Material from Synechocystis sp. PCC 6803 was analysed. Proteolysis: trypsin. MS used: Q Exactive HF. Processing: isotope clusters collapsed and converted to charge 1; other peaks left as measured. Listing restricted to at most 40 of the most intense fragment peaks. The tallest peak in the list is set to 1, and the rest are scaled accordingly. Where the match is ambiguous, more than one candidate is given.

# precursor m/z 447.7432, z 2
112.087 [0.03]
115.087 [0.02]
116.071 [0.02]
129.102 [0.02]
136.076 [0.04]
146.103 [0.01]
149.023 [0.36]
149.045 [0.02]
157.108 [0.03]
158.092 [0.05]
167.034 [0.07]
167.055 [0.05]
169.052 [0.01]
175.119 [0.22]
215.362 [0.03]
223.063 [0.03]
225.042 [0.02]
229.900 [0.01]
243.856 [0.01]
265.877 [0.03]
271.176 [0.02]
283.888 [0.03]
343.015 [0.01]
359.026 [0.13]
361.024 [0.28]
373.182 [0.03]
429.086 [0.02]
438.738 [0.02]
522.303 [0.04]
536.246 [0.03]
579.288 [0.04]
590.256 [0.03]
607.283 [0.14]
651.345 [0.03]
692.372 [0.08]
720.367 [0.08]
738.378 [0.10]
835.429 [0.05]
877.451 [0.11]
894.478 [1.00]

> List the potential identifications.
RSEYAIR
Confidence in the match: 99%

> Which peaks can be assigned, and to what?
112.087: immonium R-NH3
136.076: immonium Y
157.108: y_1-H2O
158.092: y_1-NH3
175.119: y_1
271.176: y_2-NH3
373.182: b_3
438.738: precursor-H2O^2+
522.303: y_4
536.246: b_4
579.288: a_5
590.256: b_5-NH3
607.283: b_5
651.345: y_5
692.372: a_6
720.367: b_6
738.378: y_6
894.478: precursor

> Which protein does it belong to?
Small ribosomal subunit protein uS4 (rpsD, P48939), residues 42 to 48.

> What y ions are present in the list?
y1, y4, y5 and y6.